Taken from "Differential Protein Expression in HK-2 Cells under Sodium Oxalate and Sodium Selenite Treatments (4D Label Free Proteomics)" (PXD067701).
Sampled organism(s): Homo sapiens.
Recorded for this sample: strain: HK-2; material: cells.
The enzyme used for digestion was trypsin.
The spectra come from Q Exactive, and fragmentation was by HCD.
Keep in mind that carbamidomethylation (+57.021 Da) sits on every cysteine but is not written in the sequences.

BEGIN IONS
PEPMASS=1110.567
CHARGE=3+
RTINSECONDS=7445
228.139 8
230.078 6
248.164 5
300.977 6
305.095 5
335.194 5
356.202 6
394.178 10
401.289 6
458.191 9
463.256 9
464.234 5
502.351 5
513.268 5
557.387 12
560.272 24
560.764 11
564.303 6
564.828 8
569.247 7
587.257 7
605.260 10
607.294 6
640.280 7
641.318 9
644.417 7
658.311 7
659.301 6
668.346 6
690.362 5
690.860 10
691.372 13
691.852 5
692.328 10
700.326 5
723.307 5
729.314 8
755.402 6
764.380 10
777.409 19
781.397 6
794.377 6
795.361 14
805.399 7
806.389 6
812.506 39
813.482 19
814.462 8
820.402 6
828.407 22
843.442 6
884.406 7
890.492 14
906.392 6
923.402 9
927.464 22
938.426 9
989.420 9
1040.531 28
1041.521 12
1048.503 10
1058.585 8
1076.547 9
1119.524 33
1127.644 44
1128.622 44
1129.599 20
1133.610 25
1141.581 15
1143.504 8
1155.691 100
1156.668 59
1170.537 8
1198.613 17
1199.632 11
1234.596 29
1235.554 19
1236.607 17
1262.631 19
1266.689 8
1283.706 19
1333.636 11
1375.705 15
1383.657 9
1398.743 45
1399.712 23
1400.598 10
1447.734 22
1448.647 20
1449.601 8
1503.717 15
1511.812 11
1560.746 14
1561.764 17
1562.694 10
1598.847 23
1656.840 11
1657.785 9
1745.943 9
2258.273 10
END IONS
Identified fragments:
394.178: y3+ +SCK
795.361: y6+ +HTY
923.402: y7+ +Q
1119.524: y9+ +PV
560.272: y9++
1333.636: y11+ +VD
1560.746: y13+ +LN
729.314: b6+
927.464: b8+ +VV
464.234: b8++
1040.531: b9+ +L
1141.581: b10+ +T
1198.613: b11+ +G
1398.743: b13+ +TV
764.380: b14++ +E
1656.840: b15+ +E
640.280: y5-H2O+
906.392: y7-NH3+
658.311: y11-H2O++
828.407: y14-H2O++
641.318: b12-H2O++
690.860: b13-H2O++
820.402: b15-NH3++
1503.717: b27-NH3++
Possible peptides: {"REEEANVVLTGTVEEILNVDPVQHTYSCK": "near certain, 99%"}
Theoretical neutral mass: 3328.6245 Da | Intensity explained: 26% | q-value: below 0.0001 | Species: Homo sapiens | Residues whose order the peaks leave open: R1-N6, T12-V13, L17-N18, V19-D20, P21-V22, H24-Y26, S27-K29